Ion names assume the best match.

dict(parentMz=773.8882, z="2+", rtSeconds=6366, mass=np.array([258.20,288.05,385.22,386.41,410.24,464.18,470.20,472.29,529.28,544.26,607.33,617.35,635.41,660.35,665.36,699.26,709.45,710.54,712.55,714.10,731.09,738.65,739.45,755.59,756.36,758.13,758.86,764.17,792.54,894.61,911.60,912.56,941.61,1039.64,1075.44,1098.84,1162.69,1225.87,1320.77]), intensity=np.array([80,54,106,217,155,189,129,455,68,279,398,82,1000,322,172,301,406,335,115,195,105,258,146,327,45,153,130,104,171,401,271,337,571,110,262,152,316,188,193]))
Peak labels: y2 +LR = 288.05, y3 +P = 385.22, y4 +S = 472.29, y5 +Y = 635.41, y7 +YI = 911.60, b8 = 912.56, b9 +Y = 1075.44, b10 +S = 1162.69, y5-H2O = 617.35, b8-H2O or y7-NH3 = 894.61
ID: GASFSWYIYSPLR
Confidence: confident, 99%
Modified residues: none | Molecular formula: C75H103N17O19 | Bonds covered: 5 of 12 | Organism: Bacillus subtilis | Precursor neutral mass: 1545.762 Da

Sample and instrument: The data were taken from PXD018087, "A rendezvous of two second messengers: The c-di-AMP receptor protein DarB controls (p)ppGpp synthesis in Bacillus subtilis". Organism(s): Bacillus subtilis subsp. subtilis str. 168. The protein sample was treated with trypsin for digestion. Note that fragmentation was by CID. Low-resolution MS/MS; allow 0.5 m/z on fragment masses.